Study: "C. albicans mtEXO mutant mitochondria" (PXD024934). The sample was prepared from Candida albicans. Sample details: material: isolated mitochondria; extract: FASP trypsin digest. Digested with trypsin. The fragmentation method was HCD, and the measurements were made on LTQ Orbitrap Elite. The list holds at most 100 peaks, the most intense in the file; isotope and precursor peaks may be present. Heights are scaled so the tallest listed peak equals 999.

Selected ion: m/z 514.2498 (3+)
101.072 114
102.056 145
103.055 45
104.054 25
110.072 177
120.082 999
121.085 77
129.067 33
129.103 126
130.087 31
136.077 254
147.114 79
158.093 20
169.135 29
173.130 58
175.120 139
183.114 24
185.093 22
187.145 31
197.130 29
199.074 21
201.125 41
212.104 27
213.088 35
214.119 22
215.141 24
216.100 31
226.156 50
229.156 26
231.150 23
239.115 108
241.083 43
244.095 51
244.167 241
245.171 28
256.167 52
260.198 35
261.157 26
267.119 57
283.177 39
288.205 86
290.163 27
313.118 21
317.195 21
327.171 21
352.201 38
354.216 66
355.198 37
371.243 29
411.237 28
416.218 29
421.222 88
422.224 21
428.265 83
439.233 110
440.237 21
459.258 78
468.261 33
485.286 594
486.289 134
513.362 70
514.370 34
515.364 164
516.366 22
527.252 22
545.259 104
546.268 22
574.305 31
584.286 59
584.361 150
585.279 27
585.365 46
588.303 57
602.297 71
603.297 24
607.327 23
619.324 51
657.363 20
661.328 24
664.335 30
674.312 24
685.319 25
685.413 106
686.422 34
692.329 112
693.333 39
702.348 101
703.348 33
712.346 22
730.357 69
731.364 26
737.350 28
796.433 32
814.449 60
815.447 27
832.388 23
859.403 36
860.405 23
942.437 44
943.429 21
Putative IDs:
1) KSEAEFFNESQPK [near certain, 99%]
PTMs: none | Molecular formula: C68H101N17O24 | Bond coverage: 8 of 12 | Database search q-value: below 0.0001 | From protein: Large ribosomal subunit protein eL6 (RPL6, A0A1D8PCX8) | Residues whose order the peaks leave open: K1-A4, S10-Q11
Peak identities:
147.114 → y1
244.167 → y2
459.258 → y4
588.303 → y5
702.348 → y6
416.218 → b4
545.259 → b5
692.329 → b6
129.103 → y1-H2O
130.087 → y1-NH3
226.156 → y2-H2O
354.216 → y3-H2O
355.198 → y3-NH3
685.319 → y6-NH3
832.388 → y7-NH3
327.171 → b3-H2O
527.252 → b5-H2O
674.312 → b6-H2O
664.335 → a6
101.072 → Imm-Q
102.056 → Imm-E
120.082 → Imm-F
121.085 → Imm-F isotope
245.171 → y2 isotope
546.268 → b5 isotope
693.333 → b6 isotope
703.348 → y6 isotope